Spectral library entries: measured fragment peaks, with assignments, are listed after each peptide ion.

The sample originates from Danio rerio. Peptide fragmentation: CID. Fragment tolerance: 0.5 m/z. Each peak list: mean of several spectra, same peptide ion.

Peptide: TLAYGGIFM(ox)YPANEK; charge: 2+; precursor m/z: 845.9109
[
1545.4 = 9
1415.4 = 13 b13
1302.2 = 9
1301.4 = 17 b12
1244.4 = 14
1243.4 = 42 y11 isotope
1242.4 = 63 y11
1187.4 = 15
1186.4 = 12 y10 isotope
1185.4 = 20 y10
1135.4 = 16
1134.4 = 53
1133.4 = 50 b10
1128.2 = 19
1116.4 = 20 b10-H2O isotope
1115.4 = 31 b10-H2O
1070.4 = 12
1069.4 = 11
1017.2 = 19
1016.2 = 64 y8 isotope
1015.2 = 100 y8
972.4 = 11
970.2 = 20 b9
953.2 = 25
952.2 = 30 b9-H2O
870.6 = 11
869.2 = 24 y7 isotope
868.2 = 39 y7
842.4 = 9
839.2 = 21
838.6 = 19
837.2 = 39 precursor-H2O++
831.2 = 8
830.2 = 11
827.6 = 20
823.0 = 20
819.8 = 17
814.0 = 14
813.2 = 10
806.2 = 11 b8-H2O isotope
805.2 = 28 b8-H2O
796.4 = 17
739.2 = 31
738.6 = 57 y13++
721.2 = 85 y6
704.0 = 36
703.0 = 38
676.2 = 28 b7
660.2 = 19
658.0 = 39
649.2 = 9
648.2 = 16 a7
621.6 = 31 y11++
564.2 = 9
558.0 = 95 y5
545.2 = 12 b6-H2O
463.0 = 9
390.0 = 18 y3
]
Probability: 99%

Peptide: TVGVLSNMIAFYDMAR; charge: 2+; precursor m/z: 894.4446
[
1432.8 = 16 y12 isotope
1431.8 = 25 y12
1411.8 = 10 b13
1320.6 = 11
1319.8 = 18
1318.6 = 25 y11
1296.8 = 10 b12
1280.6 = 11
1278.8 = 9
1232.6 = 10
1231.8 = 17
1133.6 = 17 b11
1118.6 = 11 y9 isotope
1117.6 = 16 y9
1116.6 = 10
1115.6 = 21 b11-H2O
1010.6 = 10
1007.6 = 10
1005.4 = 11
988.6 = 14
987.6 = 30
986.6 = 48 y8 or b10
970.6 = 15
969.8 = 18
968.6 = 20
915.6 = 18 b9
888.0 = 24
887.6 = 22
886.4 = 11
886.0 = 27
885.4 = 24 precursor-H2O++
880.6 = 10
877.4 = 15
877.0 = 12
876.2 = 10
875.4 = 16
874.4 = 49 y7 isotope
873.4 = 100 y7
872.6 = 42
869.6 = 20
867.8 = 17
847.2 = 11
828.0 = 12
804.4 = 18
803.6 = 21
802.4 = 72 y6 or b8
795.4 = 9
794.4 = 12 y14++
786.4 = 11
785.8 = 18
785.4 = 19
784.4 = 20 b8-H2O or y6-H2O
783.8 = 13
767.4 = 17
656.4 = 32 y5 isotope
655.4 = 60 y5
654.4 = 14 b7-NH3
636.4 = 17
609.0 = 13
492.2 = 40 y4
378.2 = 10
377.2 = 19 y3
357.2 = 16 b4
329.4 = 10
]
Probability: 99%